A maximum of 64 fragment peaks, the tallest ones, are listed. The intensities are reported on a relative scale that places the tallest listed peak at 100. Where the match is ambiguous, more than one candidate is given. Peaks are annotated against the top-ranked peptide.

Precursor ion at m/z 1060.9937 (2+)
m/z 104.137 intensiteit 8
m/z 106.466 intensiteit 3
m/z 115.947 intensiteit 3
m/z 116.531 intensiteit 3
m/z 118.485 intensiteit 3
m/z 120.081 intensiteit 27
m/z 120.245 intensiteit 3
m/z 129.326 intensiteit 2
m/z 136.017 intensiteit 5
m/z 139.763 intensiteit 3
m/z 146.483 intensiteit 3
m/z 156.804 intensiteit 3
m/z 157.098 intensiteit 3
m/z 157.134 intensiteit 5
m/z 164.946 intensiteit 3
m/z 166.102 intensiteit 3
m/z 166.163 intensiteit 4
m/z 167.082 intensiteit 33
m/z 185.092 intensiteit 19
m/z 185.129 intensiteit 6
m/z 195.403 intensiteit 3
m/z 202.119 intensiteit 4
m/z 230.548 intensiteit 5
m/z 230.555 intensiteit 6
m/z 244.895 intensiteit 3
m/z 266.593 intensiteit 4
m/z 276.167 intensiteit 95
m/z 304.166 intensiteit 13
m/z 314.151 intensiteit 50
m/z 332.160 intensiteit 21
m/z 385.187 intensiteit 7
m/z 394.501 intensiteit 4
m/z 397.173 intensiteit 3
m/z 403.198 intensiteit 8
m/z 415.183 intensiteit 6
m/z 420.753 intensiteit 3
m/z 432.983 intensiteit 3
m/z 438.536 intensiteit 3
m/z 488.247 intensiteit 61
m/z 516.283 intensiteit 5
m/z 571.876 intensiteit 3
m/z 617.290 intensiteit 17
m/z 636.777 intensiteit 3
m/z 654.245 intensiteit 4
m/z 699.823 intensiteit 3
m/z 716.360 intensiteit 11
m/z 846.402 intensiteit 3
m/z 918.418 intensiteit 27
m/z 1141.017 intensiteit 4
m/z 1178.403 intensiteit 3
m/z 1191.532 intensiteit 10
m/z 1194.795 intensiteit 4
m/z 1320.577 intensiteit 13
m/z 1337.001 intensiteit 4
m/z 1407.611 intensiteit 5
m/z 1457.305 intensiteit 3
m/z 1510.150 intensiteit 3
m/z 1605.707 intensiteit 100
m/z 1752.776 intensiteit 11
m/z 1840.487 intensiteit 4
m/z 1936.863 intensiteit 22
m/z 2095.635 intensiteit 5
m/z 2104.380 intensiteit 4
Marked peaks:
- imm. F, 120.081
- int. PS-CO, 157.098
- a2, 157.134
- int. PS-H2O, 167.082
- int. PS, 185.092
- b2, 185.129
- y2, 276.167
- int. PSF-H2O, 314.151
- int. PSF, 332.160
- int. PTSE, 415.183
- y4, 488.247
- b5, 516.283
- y5, 617.290
- y6, 716.360
- y8, 918.418
- y10, 1191.532
- y11, 1320.577
- y12, 1407.611
- y14, 1605.707
- y15, 1752.776
- y17, 1936.863
Ranking:
1. ALPSFPTSEC(pam)VSDVEPDTR - 0.75
2. none of these - 0.25
Precursor neutral mass: 2119.973 Da

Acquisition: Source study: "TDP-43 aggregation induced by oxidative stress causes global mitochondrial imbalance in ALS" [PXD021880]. The origin of the sample is Mus musculus. Protein cleavage by trypsin. Spectra were acquired on Q Exactive HF. Processing: isotope clusters collapsed and converted to charge 1; other peaks left as measured.